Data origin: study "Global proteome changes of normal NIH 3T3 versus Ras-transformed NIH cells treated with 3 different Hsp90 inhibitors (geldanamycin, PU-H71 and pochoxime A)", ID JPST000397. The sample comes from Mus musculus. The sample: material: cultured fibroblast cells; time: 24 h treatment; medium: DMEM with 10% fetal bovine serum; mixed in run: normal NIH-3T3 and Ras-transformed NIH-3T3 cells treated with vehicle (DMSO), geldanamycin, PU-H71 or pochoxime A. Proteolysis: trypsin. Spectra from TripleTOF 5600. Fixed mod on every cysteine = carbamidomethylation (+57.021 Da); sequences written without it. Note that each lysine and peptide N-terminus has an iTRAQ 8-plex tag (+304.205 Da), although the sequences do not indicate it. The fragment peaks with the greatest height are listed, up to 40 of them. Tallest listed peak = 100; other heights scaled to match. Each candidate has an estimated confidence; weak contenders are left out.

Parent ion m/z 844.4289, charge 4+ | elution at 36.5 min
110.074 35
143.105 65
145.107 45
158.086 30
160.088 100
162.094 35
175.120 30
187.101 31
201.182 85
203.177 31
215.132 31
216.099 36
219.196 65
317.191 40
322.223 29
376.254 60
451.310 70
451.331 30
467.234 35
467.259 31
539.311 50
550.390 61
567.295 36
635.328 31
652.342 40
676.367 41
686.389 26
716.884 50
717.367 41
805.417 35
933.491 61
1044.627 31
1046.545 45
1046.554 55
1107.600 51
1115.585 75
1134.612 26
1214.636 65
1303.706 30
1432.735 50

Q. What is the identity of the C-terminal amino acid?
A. K, that is, lysine.

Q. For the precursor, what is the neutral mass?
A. 3373.686 Da. Working: subtract the proton mass 1.00728 from the m/z, then multiply by 4.

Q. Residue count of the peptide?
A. Residue count: 24.

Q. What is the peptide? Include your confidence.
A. {"AYHEQLSVAEITNACFEPANQM(+15.99)VK": "99%"}

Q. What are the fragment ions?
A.
451.31  y1
550.39  y2
1107.60  y7
376.25  b1
539.31  b2
676.37  b3
805.42  b4
933.49  b5
467.23  b5^2
1046.55  b6
567.30  b7^2
1303.71  b9
652.34  b9^2
1432.74  b10
716.88  b10^2
1115.59  b7-H2O
1214.64  b8-H2O
216.10  int. TN
110.07  immonium H